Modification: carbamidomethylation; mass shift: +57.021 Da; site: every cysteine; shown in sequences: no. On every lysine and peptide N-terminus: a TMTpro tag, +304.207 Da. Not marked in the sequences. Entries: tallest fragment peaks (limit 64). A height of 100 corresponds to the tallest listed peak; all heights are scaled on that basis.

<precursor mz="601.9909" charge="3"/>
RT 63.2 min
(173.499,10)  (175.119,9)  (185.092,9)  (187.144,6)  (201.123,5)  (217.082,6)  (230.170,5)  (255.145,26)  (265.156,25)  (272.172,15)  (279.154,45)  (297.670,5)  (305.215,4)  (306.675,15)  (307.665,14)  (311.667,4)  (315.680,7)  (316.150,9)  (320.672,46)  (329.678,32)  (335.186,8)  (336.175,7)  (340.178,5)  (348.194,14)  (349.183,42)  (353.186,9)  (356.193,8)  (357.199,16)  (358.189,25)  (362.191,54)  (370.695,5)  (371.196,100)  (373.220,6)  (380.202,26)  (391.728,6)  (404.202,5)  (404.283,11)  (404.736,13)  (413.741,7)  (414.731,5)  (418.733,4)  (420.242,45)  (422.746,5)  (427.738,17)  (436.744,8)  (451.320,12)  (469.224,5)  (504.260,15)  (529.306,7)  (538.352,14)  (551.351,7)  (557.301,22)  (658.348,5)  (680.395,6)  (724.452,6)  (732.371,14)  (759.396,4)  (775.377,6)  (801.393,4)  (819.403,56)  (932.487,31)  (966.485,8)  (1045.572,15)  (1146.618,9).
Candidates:
#1 DHTTLLSEVMTPR: 0.99
Explained intensity: 59%
Bonds covered: 11 of 12
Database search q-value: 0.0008
Taxon: Rattus norvegicus
Measured neutral mass: 1802.951 Da
What each peak is:
| m/z | ion |
|---|---|
| 175.119 | y1 |
| 201.123 | int LS |
| 217.082 | int SE |
| 255.145 | y2-NH3 |
| 272.172 | y2 |
| 279.154 | b2++ |
| 305.215 | whole tag |
| 316.150 | int SEV |
| 320.672 | b3-H2O++ |
| 329.678 | b3++ |
| 356.193 | y3-NH3 |
| 371.196 | b4-H2O++ |
| 373.220 | y3 |
| 380.202 | b4++ |
| 420.242 | b1 |
| 427.738 | b5-H2O++ |
| 436.744 | b5++ |
| 504.260 | y4 |
| 529.306 | a2 |
| 557.301 | b2 |
| 658.348 | b3 |
| 732.371 | y6 |
| 759.396 | b4 |
| 801.393 | y7-H2O |
| 819.403 | y7 |
| 932.487 | y8 |
| 1045.572 | y9 |
| 1146.618 | y10 |

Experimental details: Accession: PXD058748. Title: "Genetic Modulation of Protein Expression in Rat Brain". Material from Rattus norvegicus was analysed. Recorded for this sample: material: whole brain. Enzyme used for proteolysis: trypsin. Mass spectrometer: Orbitrap Fusion. Fragmentation method: HCD.